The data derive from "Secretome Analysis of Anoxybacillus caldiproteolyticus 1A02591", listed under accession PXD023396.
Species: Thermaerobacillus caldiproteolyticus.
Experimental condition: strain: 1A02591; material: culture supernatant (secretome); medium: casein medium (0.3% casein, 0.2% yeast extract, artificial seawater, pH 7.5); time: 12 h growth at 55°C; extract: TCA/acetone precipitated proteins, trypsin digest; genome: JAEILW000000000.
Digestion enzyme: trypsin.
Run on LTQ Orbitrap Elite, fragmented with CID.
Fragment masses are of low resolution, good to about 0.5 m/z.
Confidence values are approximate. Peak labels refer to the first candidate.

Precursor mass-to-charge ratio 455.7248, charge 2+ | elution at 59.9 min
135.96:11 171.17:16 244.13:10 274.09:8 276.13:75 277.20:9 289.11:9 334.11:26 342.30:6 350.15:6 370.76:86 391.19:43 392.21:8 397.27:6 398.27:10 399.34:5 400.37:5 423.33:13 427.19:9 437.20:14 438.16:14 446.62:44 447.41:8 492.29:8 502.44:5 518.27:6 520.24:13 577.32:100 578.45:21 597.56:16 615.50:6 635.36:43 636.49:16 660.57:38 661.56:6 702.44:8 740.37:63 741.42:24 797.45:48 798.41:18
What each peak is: imm Y (135.96); b2+ (171.17); y2+ (276.13); y4++ (289.11); b3+ (334.11); y5++ (370.76); y3+ (391.19); y3+ M+1 (392.21); precursor-H2O++ (446.62); a4+ (492.29); b4+ (520.24); y4+ (577.32); y4+ M+1 (578.45); b5+ (635.36); b5+ M+1 (636.49); y5+ (740.37); y5+ M+1 (741.42); y6+ (797.45); y6+ M+1 (798.41)
Call: LGYWDTR (confidence 99%)
Mods: none; Precursor error: +0.6 ppm; Backbone bonds with an ion: 5 of 6; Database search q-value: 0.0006; Protein match: Flagellar hook-associated protein 1 (HNR31_001391, A0A7V9Z600); Position in protein: 92-98; Order taken from the database: T6-R7